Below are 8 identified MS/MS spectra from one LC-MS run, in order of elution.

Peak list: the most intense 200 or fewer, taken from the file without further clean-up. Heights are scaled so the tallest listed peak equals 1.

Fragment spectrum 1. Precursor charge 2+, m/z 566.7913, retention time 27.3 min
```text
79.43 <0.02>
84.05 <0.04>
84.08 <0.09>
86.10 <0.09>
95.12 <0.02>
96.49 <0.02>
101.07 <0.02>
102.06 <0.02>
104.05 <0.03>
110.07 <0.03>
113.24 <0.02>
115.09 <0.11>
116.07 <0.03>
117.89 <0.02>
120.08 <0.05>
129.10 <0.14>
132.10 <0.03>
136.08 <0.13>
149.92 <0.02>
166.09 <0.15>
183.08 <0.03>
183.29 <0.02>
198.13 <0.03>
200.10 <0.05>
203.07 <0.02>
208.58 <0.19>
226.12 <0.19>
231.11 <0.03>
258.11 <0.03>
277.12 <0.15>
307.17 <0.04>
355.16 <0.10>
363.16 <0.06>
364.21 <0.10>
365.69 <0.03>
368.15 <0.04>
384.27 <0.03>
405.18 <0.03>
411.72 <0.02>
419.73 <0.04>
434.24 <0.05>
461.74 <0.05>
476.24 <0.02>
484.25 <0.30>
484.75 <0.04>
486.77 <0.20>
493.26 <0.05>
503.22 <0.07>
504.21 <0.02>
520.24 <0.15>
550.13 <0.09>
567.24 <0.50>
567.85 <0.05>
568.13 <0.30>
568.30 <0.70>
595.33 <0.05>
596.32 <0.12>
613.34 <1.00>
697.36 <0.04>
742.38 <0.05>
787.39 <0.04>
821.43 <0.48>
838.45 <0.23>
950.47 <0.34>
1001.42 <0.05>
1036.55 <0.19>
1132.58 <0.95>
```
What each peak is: 84.05: imm. E-H2O, 84.08: imm. K-NH3, 101.07: imm. Q, 102.06: imm. E, 120.08: imm. F, 166.09: y1, 198.13: internal PQ-CO, 226.12: internal PQ, 258.11: internal QE, 277.12: y2-H2O, 307.17: b5^2, 355.16: internal PQE, 384.27: b3, 405.18: y3-H2O, 419.73: b7^2, 484.25: b8^2, 484.75: b8^2 iso1, 503.22: y4-NH3, 520.24: y4, 595.33: b5-H2O, 596.32: b5-NH3, 613.34: b5, 821.43: b7-NH3, 838.45: b7, 950.47: b8-NH3, 1132.58: parent
Rank 1: RVKNDPQEF (90%)
Calculated mass: 1131.5673 Da; Bond coverage: 4 of 8; From protein: Zinc finger protein 438 (ZNF438, Q7Z4V0)

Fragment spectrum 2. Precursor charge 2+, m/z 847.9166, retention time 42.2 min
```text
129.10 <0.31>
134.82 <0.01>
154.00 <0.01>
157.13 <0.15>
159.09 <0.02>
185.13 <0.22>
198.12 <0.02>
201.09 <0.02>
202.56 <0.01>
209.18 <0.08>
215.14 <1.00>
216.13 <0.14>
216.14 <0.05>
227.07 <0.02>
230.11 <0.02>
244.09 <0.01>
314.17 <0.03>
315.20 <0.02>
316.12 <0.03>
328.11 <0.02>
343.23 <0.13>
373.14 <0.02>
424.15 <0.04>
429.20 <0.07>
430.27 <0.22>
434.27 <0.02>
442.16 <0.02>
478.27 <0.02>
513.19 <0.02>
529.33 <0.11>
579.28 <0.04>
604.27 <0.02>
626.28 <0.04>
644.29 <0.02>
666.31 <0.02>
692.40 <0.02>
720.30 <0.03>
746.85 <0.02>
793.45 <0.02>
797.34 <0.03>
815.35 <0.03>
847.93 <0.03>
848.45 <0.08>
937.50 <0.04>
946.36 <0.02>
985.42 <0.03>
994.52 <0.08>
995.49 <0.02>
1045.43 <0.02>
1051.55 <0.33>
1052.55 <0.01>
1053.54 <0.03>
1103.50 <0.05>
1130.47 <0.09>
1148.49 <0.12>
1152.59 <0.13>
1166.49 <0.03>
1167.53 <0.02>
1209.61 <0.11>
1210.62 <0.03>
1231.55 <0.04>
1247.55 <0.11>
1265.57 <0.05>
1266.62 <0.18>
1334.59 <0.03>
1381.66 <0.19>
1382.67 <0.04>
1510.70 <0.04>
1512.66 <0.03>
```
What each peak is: 157.13: a2, 185.13: b2, 198.12: internal SK-H2O, 201.09: internal AE, 215.14: y2, 216.13: internal SK, 216.14: y2 iso1, 314.17: b3, 315.20: internal VSK, 316.12: internal AED, 343.23: y3, 373.14: internal AEDG, 429.20: b4, 430.27: y4, 478.27: internal YVSK, 529.33: y5, 626.28: b7-H2O, 644.29: b7, 692.40: y6, 746.85: y16-H2O^2, 793.45: y7, 797.34: b10-H2O, 815.35: b10, 937.50: y9, 985.42: b12-H2O, 994.52: y10, 1051.55: y11, 1052.55: y11 iso1, 1148.49: b13-H2O, 1152.59: y12, 1166.49: b13, 1209.61: y13, 1247.55: b14-H2O, 1265.57: b14, 1266.62: y14, 1334.59: b15-H2O, 1381.66: y15, 1382.67: y15 iso1, 1510.70: y16
Rank 1: LAEDGGTGGGSTYVSKPV (99%)
Calculated mass: 1693.8159 Da; Bond coverage: 15 of 17; From protein: Eukaryotic translation initiation factor 4B (EIF4B, P23588)

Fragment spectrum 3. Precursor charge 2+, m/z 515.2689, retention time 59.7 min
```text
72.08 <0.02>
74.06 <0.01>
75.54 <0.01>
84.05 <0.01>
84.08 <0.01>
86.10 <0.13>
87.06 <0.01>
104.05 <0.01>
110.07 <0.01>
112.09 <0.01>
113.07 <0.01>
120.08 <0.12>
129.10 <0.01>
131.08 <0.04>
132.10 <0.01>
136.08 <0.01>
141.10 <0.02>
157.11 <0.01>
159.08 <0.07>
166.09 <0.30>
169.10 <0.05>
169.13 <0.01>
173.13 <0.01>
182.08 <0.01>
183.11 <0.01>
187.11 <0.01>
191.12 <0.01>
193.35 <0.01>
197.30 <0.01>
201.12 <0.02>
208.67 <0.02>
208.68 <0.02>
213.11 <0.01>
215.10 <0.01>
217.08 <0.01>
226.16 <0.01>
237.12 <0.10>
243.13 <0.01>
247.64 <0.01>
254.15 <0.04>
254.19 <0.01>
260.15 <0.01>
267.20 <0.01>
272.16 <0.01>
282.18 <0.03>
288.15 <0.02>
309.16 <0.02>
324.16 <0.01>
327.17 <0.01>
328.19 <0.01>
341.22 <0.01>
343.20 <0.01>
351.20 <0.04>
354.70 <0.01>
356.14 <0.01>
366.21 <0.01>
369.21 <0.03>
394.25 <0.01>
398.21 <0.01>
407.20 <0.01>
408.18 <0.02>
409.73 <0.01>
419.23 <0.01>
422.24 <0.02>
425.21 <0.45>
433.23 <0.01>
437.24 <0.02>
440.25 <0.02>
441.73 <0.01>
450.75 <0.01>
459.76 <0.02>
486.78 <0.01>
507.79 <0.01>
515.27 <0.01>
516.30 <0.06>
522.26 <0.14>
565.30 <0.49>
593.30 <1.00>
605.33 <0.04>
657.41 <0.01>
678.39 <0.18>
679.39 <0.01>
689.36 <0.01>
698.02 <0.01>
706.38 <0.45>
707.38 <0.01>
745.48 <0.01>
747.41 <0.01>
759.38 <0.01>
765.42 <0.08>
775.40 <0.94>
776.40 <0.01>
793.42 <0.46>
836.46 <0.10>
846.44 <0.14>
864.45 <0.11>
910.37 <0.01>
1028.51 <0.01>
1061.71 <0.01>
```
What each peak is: 86.10: imm. L/I, 104.05: imm. M, 110.07: imm. H, 112.09: imm. R-NH3, 120.08: imm. F, 131.08: internal SA-CO, 141.10: internal PA-CO, 159.08: internal SA, 166.09: y1, 169.10: internal PA, 173.13: internal LS-CO, 183.11: internal LS-H2O, 201.12: internal LS, 237.12: y2, 254.15: internal ALS-H2O, 260.15: a2, 272.16: internal ALS, 282.18: internal PAL, 288.15: b2, 324.16: y3, 343.20: internal ALSA, 369.21: internal PALS, 407.20: b3-H2O, 408.18: b3-NH3, 419.23: y4-H2O, 425.21: b3, 437.24: y4, 440.25: internal PALSA, 515.27: parent^2, 522.26: b4, 565.30: a5, 593.30: b5, 605.33: y6, 678.39: a6, 679.39: a6 iso1, 689.36: b6-NH3, 706.38: b6, 707.38: b6 iso1, 765.42: a7, 775.40: b7-H2O, 776.40: b7-H2O iso1, 793.42: b7, 836.46: a8, 846.44: b8-H2O, 864.45: b8
Rank 1: RMHPALSAF (99%)
Calculated mass: 1028.5226 Da; Bond coverage: 7 of 8; From protein: Regulator of nonsense transcripts 1 (UPF1, Q92900)

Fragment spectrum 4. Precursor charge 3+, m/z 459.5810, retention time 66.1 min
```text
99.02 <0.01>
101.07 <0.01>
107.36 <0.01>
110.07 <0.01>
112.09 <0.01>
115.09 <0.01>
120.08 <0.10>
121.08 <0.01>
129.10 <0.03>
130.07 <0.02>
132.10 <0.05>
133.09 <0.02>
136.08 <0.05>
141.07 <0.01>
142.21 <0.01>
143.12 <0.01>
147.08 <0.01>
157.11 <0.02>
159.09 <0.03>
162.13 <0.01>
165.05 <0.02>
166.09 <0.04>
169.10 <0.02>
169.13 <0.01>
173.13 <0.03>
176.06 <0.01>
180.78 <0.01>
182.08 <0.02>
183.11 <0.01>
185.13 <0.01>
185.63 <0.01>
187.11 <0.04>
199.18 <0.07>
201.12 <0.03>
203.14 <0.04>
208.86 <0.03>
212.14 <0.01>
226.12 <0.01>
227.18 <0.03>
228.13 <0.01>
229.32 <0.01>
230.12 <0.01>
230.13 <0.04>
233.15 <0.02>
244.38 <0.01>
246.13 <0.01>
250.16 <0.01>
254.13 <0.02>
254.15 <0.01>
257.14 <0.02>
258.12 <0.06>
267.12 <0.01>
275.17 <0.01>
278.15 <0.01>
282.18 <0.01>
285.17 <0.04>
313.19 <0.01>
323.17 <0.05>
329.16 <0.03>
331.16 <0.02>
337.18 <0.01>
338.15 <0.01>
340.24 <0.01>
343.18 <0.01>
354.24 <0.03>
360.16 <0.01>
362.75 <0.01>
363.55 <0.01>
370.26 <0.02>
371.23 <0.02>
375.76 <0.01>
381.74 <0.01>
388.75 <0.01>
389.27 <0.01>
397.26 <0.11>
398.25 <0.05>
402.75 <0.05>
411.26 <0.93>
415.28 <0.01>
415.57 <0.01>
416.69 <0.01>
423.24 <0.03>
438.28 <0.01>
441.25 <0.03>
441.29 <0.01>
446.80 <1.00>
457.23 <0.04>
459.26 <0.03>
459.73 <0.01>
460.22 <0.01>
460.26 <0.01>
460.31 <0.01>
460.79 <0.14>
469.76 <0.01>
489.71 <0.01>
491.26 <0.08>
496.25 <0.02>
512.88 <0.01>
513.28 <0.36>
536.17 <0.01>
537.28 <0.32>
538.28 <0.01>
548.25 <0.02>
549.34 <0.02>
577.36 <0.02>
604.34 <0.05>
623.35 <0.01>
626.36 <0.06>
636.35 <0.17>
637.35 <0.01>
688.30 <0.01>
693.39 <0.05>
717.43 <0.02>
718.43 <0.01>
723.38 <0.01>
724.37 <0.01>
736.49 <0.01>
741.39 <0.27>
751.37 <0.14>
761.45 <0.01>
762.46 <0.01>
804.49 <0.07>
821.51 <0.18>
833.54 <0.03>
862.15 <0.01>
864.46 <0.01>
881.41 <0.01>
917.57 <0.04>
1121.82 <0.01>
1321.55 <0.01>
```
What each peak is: 101.07: imm. Q, 112.09: imm. R-NH3, 120.08: imm. F, 121.08: imm. F iso1, 166.09: y1, 257.14: b4^2, 285.17: b2, 370.26: a3, 398.25: b3, 423.24: y3, 457.23: internal IDLD, 496.25: b4-NH3, 513.28: b4, 537.28: y4, 538.28: y4 iso1, 626.36: b5, 636.35: y5, 637.35: y5 iso1, 723.38: b6-H2O, 724.37: b6-NH3, 741.39: b6, 751.37: y6, 864.46: y7
Rank 1: RQIDLDVNRTF (99%)
Calculated mass: 1375.7208 Da; Bond coverage: 8 of 10; From protein: USP6 N-terminal-like protein (USP6NL, Q92738)

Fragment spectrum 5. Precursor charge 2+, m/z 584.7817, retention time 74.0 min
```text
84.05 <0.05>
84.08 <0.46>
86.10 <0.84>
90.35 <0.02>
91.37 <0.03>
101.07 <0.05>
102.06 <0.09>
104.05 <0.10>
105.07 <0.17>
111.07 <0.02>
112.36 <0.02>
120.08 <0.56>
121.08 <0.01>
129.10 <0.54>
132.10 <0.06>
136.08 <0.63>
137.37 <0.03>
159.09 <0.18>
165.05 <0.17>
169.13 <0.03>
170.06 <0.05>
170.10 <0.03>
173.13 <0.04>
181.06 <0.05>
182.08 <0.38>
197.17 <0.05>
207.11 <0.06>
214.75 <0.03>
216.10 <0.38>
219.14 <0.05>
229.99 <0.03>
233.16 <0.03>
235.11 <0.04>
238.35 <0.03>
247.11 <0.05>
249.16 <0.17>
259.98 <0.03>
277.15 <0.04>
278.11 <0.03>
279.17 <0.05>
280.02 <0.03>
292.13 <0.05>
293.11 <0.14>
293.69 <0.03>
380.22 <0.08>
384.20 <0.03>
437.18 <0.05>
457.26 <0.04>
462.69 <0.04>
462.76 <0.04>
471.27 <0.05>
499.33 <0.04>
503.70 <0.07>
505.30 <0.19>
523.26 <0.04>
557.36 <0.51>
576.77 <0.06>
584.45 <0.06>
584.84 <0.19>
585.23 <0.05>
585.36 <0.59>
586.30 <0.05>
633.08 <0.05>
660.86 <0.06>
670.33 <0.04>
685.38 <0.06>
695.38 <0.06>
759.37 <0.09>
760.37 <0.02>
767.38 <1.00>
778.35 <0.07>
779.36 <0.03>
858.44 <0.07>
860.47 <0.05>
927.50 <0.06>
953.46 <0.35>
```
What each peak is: 84.05: imm. Q-NH3, 101.07: imm. Q, 120.08: imm. F, 121.08: imm. F iso1, 136.08: imm. Y, 159.09: imm. W, 182.08: y1, 216.10: b2, 384.20: y6^2, 523.26: y4, 670.33: y5, 767.38: y6, 953.46: y7
Rank 1: SQWPFRQGY (98%)
Calculated mass: 1167.5461 Da; Bond coverage: 5 of 8; From protein: Transcription factor Gibbin (AHDC1, Q5TGY3)

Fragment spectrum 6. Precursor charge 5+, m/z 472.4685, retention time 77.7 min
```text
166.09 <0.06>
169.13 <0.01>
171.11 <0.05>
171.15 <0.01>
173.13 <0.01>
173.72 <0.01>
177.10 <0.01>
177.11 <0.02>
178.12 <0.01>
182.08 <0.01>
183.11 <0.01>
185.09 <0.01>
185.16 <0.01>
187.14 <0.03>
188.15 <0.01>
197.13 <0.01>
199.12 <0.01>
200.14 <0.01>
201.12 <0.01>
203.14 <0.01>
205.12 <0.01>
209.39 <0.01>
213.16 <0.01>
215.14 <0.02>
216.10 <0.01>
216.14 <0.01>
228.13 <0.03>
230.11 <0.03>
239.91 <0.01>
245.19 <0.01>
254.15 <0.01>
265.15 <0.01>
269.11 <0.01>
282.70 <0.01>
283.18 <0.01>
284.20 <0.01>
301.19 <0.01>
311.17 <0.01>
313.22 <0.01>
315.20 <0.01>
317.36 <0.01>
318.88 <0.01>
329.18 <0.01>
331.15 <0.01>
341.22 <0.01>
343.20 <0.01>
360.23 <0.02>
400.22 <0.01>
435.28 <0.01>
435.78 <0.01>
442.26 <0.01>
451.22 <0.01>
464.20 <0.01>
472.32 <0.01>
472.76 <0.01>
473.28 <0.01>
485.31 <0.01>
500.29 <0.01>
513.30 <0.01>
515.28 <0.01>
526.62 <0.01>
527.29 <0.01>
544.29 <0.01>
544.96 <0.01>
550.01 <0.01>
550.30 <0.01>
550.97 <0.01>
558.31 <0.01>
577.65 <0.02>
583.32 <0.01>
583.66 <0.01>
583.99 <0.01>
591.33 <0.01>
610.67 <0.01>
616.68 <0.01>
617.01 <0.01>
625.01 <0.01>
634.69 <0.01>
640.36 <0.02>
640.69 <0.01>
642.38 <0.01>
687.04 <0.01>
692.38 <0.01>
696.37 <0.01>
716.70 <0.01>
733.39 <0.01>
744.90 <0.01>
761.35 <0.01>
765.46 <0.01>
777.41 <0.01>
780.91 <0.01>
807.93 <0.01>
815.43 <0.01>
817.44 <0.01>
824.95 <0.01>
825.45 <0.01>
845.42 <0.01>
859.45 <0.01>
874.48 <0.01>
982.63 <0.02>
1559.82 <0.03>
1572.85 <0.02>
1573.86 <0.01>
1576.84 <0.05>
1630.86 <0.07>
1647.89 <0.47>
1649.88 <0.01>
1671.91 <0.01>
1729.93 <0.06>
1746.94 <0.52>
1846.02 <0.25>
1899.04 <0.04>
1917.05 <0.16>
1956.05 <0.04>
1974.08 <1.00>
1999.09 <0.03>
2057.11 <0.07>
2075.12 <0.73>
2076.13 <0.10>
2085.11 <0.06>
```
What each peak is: 171.11: b2, 185.16: internal VI-CO, 187.14: internal IT-CO, 188.15: internal IT-CO iso1, 197.13: internal IT-H2O, 213.16: internal VI, 215.14: internal IT, 216.14: internal IT iso1, 228.13: internal GAV, 230.11: internal TGA, 284.20: b3, 329.18: internal TGAV, 341.22: internal AVVA, 343.20: internal ITGA, 360.23: y3, 442.26: b5, 485.31: a6, 513.30: b6, 692.38: y19^3, 744.90: y12-NH3^2, 777.41: y7, 815.43: y14-H2O^2, 1559.82: y13-NH3, 1576.84: y13, 1630.86: y14-NH3, 1647.89: y14, 1729.93: y15-NH3, 1746.94: y15, 1846.02: y16, 1899.04: y17-H2O, 1917.05: y17, 1956.05: y18-H2O, 1974.08: y18, 1999.09: b19, 2057.11: y19-H2O, 2075.12: y19, 2076.13: y19 iso1
Rank 1: AVITGAVVAAVMWRRKSSDRKG (90%)
Calculated mass: 2357.3114 Da; Bond coverage: 10 of 21; From protein: HLA class I histocompatibility antigen, A alpha chain (HLA-A, P04439)

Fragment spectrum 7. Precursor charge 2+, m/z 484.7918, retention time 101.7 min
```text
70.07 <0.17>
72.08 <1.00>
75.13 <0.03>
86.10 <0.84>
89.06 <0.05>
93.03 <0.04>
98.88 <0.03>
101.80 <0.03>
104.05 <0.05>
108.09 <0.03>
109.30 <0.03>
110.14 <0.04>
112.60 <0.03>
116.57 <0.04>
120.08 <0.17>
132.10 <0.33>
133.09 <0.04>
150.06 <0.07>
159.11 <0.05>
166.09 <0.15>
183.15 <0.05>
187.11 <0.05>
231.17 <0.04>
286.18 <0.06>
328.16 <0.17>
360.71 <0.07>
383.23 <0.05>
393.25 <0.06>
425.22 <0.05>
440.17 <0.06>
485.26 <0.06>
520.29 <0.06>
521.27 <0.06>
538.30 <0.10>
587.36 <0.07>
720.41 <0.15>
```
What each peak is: 70.07: imm. P, 72.08: imm. V, 86.10: imm. L/I, 132.10: y1, 159.11: internal SV-CO, 187.11: internal SV, 231.17: y2, 328.16: b3, 425.22: b4, 520.29: b5-H2O, 521.27: b5-NH3, 538.30: b5, 720.41: b7-H2O
Rank 1: QQAPILSVL (99%)
Calculated mass: 967.5702 Da; Bond coverage: 5 of 8; From protein: Spatacsin (SPG11, Q96JI7)

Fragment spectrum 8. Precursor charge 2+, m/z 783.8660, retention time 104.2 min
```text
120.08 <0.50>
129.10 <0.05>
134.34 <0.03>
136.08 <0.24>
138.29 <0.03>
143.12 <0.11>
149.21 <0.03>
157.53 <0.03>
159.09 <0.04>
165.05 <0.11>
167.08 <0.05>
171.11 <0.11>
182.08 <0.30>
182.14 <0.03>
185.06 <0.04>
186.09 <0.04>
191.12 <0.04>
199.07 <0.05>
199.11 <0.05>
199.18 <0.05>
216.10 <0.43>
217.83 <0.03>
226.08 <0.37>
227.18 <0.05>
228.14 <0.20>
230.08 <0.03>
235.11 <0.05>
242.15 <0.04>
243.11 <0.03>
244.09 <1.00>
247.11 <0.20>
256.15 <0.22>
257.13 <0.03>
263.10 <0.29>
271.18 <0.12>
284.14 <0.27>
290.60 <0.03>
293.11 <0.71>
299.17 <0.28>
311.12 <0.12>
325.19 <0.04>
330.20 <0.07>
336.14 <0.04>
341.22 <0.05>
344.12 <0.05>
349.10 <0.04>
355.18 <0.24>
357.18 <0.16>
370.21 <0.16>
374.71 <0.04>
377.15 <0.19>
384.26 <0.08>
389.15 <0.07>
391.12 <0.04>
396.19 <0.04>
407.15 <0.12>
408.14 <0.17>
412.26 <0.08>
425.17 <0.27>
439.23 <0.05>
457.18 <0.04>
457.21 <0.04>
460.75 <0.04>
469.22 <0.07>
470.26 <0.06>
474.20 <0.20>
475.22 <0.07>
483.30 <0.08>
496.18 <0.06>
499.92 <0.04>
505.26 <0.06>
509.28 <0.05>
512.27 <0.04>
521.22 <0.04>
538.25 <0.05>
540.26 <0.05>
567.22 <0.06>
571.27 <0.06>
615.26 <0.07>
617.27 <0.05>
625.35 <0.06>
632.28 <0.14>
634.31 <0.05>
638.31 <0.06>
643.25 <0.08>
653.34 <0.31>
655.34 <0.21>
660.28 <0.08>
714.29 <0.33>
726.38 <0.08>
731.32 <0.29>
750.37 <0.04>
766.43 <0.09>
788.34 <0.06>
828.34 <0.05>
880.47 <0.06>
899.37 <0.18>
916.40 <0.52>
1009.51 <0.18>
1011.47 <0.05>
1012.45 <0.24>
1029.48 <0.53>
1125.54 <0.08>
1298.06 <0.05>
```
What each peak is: 120.08: imm. F, 136.08: imm. Y, 159.09: imm. W, 182.08: y1, 186.09: internal AGG, 199.18: internal LI-CO, 216.10: internal NE-CO, 226.08: internal NE-H2O, 227.18: internal LI, 228.14: internal IN, 230.08: internal DN, 235.11: a2, 242.15: internal GAL, 244.09: internal NE, 256.15: internal PW-CO, 257.13: internal AGGA, 263.10: b2, 284.14: internal PW, 293.11: y2-H2O, 299.17: internal GGAL, 311.12: y2, 341.22: internal LIN, 355.18: internal PWA, 357.18: internal INE, 377.15: b3, 407.15: y3-H2O, 408.14: y3-NH3, 412.26: internal ALIN, 425.17: y3, 457.18: b4-NH3, 469.22: internal NPWA, 470.26: internal LINE, 474.20: b4, 521.22: y4-NH3, 538.25: y4, 540.26: internal PWAGGA, 632.28: a5, 634.31: y5-NH3, 643.25: b5-NH3, 660.28: b5, 714.29: b6-NH3, 731.32: b6, 788.34: b7, 828.34: b8-NH3, 899.37: b9-NH3, 916.40: b9, 1011.47: b10-H2O, 1012.45: b10-NH3, 1029.48: b10, 1125.54: b11-NH3
Rank 1: FDNPWAGGALINEY (99%)
Calculated mass: 1565.7151 Da; Bond coverage: 11 of 13; From protein: Complement C1s subcomponent (C1S, P09871)

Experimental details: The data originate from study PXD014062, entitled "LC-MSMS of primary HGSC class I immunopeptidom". Sampled organism(s): Homo sapiens. Tumor homogenized in CHAPS lysis buffer; MHC class I peptides immunoprecipitated with W6/32 antibody beads, dried; nano-LC C18 56-min gradient on Q Exactive HF, data-dependent top-20 MS/MS. Experimental condition: material: ovarian tumor tissue; clinical group: high-grade serous ovarian carcinoma; extract: MHC class I immunoprecipitated peptides (W6/32). Sample preparation did not include digestion with a protease. Acquisition instrument: Q Exactive HF.